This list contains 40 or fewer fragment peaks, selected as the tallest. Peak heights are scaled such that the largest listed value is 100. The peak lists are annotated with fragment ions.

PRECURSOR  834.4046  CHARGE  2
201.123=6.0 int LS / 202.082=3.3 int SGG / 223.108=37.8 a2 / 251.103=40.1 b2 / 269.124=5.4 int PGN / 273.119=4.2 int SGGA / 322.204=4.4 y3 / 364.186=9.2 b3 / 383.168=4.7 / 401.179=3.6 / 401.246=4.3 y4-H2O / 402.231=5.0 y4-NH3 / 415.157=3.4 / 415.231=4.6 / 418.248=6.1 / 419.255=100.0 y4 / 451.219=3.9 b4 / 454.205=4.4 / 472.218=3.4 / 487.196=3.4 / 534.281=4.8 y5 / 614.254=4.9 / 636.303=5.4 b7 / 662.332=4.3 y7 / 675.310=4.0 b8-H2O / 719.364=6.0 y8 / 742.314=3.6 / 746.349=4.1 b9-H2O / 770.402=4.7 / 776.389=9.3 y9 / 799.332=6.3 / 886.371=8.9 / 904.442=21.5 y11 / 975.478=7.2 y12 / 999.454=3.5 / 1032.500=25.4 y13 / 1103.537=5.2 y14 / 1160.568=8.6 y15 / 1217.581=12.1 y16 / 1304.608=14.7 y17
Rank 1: SYLSGGAGAAGGGGADPGNK[+4.0251]
Confidence: confident, 99%
Modifications: a SILAC label on K20
Molecular formula: C68H102[2H]4N22O27
Calculated mass: 1666.7849 Da
Backbone bonds with an ion: 14 of 19
Protein: Transcriptional repressor protein YY1 (YY1, P25490)
Protein's organism: Homo sapiens
Precursor neutral mass: 1666.795 Da
Order taken from the database: S1-Y2, A10-G11, G14-A15, G18-K20

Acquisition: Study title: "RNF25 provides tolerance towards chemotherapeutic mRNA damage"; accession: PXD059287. The origin of the sample is Homo sapiens. Sample details: strain: HAP1; material: cells; dose: 5 µM; time: 4 hours; extract: diGly (ubiquitin remnant) peptide enrichment. The digest was prepared with trypsin. The instrument was Q Exactive Plus, and the fragmentation method was HCD.